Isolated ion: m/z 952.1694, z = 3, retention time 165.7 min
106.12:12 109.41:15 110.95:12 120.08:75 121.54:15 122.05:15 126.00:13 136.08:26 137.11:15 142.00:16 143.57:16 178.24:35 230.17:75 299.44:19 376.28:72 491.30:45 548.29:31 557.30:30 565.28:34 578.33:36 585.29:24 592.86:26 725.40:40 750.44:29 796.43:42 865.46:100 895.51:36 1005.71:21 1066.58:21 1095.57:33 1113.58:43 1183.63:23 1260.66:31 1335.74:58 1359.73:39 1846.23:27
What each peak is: 376.28 = y1 +K[TMT6plex]; 491.30 = y2 +D; 578.33 = y3 +S; 725.40 = y4 +F; 796.43 = y5 +A; 895.51 = y6 +V; 1335.74 = y10; 750.44 = b4; 865.46 = b5 +D; 1113.58 = b7 +FT; 1260.66 = b8 +F; 1359.73 = b9 +V; 1095.57 = b7-H2O; 120.08 = F immonium; 136.08 = Y immonium; 230.17 = tag ion
Best hit: [TMT6plex]-FYPLDFTFVC[Carbamidomethyl]PTEIVAFSDK[TMT6plex], probability 0.90
PTMs: a TMT 6/10/11-plex tag on the N-terminus, carbamidomethylation on C10 and a TMT 6/10/11-plex tag on K20
Calculated mass: 2853.4705 Da
Precursor error: +5.6 ppm
Share of listed intensity explained: 65%
Source protein: Thioredoxin-dependent peroxide reductase, mitochondrial (PRDX3, A0ABI7WRS3)
Taxon: Felis catus
Measured neutral mass: 2853.486 Da
Termini: one end was not made by the enzyme
Order not fixed by the main ion series: F1-L4, F6-T7, P11-I14

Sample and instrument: In terms of species, the sample is from Felis catus. Sample details: material: kidney medulla. Cleaved with trypsin. Data were collected on Orbitrap Fusion Lumos.